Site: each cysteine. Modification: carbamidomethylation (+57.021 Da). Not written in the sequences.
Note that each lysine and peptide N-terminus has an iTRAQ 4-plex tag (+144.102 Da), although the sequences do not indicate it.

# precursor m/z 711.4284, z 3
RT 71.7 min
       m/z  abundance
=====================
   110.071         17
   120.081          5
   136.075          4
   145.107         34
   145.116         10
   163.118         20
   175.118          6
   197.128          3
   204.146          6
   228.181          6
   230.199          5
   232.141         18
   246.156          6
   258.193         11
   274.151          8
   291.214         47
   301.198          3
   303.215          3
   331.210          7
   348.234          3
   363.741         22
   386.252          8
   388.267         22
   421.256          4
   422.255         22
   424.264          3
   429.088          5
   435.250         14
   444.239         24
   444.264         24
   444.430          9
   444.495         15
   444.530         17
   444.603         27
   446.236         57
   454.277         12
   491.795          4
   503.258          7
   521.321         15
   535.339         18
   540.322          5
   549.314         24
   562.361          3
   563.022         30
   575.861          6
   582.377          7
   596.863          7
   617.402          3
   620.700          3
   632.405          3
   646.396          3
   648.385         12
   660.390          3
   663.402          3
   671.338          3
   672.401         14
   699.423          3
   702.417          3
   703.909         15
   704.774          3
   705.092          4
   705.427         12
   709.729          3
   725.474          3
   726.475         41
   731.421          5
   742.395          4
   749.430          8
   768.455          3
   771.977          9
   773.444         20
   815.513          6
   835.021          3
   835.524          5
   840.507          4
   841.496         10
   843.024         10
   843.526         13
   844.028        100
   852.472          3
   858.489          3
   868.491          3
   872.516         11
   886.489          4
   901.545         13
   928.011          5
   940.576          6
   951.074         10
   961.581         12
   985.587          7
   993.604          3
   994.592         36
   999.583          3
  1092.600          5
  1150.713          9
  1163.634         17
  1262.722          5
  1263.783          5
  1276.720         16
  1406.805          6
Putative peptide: SVDGPIRLPIVDKYK (prob. 0.99)
Modifications: only the fixed ones
Molecular formula: C90[13C]9H166N23[15N]3O25
Precursor mass error: -4.5 ppm
Bonds covered: 12 of 14
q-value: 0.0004
Precursor neutral mass: 2131.263 Da
Order taken from the database: P5-R7
Fragment ions:
Y immonium	136.075
a(1)	204.146
b(1)	232.141
y(1)	291.214
a(2)	303.215
b(2)	331.210
y(3)²⁺	363.741
y(4)²⁺	421.256
int(GPIR)	424.264
b(7)²⁺	435.250
b(3)	446.236
y(2)	454.277
b(8)²⁺	491.795
b(4)	503.258
b(9)²⁺	540.322
y(12)³⁺	563.022
y(7)²⁺	575.861
b(10)²⁺	596.863
y(8)²⁺	632.405
b(11)²⁺	646.396
b(12)²⁺	703.909
prec-H2O³⁺	705.427
y(3)	726.475
y(11)²⁺	815.513
y(12)-H2O²⁺	835.021
y(12)-NH3²⁺	835.524
y(4)	841.496
y(12)²⁺	844.028
b(7)-NH3	852.472
y(13)²⁺	901.545
y(5)	940.576
y(14)²⁺	951.074
y(7)	1150.713
y(8)	1263.783
b(12)	1406.805

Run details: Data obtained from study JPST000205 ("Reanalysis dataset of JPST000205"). The sample was prepared from Homo sapiens. Recorded for this sample: strain: HCT116; material: cells; health: colorectal cancer; itraq mix: metastatic clone (116, 117) vs non-metastatic parent clone (114, 115). Proteins were cut into peptides with trypsin. Recorded on LTQ Orbitrap Velos.